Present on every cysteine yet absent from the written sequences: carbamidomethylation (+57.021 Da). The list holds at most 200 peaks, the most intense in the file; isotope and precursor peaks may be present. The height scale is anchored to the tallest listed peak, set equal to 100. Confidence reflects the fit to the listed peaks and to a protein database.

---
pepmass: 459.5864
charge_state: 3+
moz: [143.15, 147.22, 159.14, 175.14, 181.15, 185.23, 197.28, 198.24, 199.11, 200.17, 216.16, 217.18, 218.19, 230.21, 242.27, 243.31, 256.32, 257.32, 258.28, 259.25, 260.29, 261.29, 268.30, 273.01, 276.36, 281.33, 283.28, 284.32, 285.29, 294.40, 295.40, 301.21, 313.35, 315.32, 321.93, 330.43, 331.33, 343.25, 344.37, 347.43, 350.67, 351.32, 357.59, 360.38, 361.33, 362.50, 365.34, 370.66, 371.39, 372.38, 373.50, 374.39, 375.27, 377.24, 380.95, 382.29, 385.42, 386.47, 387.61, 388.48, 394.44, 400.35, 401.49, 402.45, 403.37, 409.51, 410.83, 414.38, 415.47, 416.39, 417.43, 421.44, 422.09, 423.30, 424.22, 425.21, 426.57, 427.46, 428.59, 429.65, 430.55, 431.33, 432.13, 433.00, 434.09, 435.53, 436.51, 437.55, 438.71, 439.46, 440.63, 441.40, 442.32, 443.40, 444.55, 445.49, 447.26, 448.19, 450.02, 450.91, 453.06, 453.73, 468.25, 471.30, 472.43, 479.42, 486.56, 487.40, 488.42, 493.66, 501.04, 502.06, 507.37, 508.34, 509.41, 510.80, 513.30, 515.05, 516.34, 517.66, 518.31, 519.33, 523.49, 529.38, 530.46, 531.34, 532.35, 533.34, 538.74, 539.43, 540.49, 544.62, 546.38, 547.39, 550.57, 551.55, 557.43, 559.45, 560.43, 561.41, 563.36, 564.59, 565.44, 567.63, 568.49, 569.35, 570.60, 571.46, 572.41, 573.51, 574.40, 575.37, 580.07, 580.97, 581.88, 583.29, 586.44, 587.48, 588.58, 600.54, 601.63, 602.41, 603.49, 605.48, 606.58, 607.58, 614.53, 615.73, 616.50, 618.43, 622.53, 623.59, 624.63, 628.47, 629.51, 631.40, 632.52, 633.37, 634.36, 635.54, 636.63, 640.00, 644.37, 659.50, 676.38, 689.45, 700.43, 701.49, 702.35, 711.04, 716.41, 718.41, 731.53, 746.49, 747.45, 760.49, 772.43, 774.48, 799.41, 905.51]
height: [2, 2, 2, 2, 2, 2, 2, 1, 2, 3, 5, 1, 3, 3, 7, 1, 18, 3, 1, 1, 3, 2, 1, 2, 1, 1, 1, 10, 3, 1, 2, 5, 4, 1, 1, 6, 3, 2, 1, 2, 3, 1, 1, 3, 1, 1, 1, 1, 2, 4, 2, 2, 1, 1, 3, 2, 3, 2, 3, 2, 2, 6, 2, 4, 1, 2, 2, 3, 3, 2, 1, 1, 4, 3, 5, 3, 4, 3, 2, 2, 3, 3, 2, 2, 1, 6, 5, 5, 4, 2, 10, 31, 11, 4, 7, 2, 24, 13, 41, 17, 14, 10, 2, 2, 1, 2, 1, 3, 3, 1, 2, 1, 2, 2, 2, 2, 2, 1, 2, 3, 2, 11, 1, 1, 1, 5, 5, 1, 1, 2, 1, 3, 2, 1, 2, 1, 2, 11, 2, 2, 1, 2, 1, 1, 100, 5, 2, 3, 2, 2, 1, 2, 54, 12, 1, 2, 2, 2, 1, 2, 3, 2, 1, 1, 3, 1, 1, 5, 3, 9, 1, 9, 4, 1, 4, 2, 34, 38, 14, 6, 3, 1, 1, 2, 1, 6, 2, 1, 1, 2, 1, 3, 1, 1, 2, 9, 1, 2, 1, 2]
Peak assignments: 218.19: y2 | 531.34: y5 | 453.06: y8 2+ | 568.49: y10 2+ | 632.52: y11 2+ | 242.27: b2 | 343.25: b3 | 718.41: b6 | 580.07: b10 2+ | 559.45: y10-H2O 2+ | 623.59: y11-H2O 2+
Interpretation: IKTEMDKEALAK
Estimated probability: 0.99
Precursor error: -0.5 ppm
Matched intensity: 27%
Bond coverage: 7 of 11

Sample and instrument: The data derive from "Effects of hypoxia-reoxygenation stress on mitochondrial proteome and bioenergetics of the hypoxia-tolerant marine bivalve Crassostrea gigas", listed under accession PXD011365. The sample was obtained from Magallana gigas. Sample details: material: gill mitochondria; extract: phosphoprotein-enriched mitochondrial proteins. Digestion of the proteins employed trypsin. Fragments were measured at unit resolution, so match them within 0.5 m/z.